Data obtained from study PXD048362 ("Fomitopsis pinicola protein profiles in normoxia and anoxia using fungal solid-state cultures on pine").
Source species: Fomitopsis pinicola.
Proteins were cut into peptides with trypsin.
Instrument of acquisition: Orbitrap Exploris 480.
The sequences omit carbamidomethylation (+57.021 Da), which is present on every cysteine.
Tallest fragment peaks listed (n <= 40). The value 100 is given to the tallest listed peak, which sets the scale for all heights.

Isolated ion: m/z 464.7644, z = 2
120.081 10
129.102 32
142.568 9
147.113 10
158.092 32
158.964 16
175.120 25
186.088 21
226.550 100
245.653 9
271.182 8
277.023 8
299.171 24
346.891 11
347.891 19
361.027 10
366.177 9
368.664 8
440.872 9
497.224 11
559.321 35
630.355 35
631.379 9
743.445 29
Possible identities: {"NALAPSTVR": 0.99}
Modifications: none
Theoretical neutral mass: 927.5138 Da
Mass error: +0.5 ppm
Intensity explained: 41%
Bond coverage: 4 of 8
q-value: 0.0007
Protein match: Protein MON2 homolog (FOMPIDRAFT_63021, S8DQ94)
Measured neutral mass: 927.514 Da
Residues the ladder does not order: N1-A2, P5-V8
Labelled peaks: 158.09 = a2, 175.12 = y1, 186.09 = b2, 299.17 = b3, 559.32 = y5, 630.36 = y6, 743.45 = y7